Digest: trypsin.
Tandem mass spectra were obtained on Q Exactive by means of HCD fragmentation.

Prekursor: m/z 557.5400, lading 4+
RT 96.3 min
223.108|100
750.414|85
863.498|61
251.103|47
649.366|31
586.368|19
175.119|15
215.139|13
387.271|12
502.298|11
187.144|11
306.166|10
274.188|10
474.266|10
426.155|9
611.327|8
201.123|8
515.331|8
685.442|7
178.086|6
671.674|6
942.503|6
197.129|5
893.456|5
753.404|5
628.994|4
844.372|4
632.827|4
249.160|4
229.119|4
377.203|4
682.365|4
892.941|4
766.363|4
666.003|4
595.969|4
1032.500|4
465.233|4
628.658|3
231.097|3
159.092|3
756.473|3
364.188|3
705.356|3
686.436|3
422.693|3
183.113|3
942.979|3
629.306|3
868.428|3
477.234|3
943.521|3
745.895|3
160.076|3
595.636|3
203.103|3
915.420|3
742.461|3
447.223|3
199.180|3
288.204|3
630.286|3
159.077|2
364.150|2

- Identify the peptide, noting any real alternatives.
  - LTEVFERLEELDAAHAEVR [99%]

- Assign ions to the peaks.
  175.119 y1; 215.139 b2; 187.144 a2; 306.166 y5²⁺; 274.188 y2; 474.266 y4; 611.327 y5; 671.674 y17³⁺; 197.129 b2-H2O; 753.404 y7; 628.994 y16³⁺ iso1; 377.203 y7²⁺; 682.365 y6; 892.941 y15²⁺; 595.969 y15³⁺ iso1; 628.658 y16³⁺; 705.356 y18³⁺; 868.428 y8; 745.895 y13-H2O²⁺; 595.636 y15³⁺
Likely co-fragmented peptide: SYITFDIVR/2 at m/z 557.30, with 251.103 b2; 364.188 b3; 387.271 y3; 465.233 b4; 502.298 y4; 649.366 y5; 750.414 y6; 863.498 y7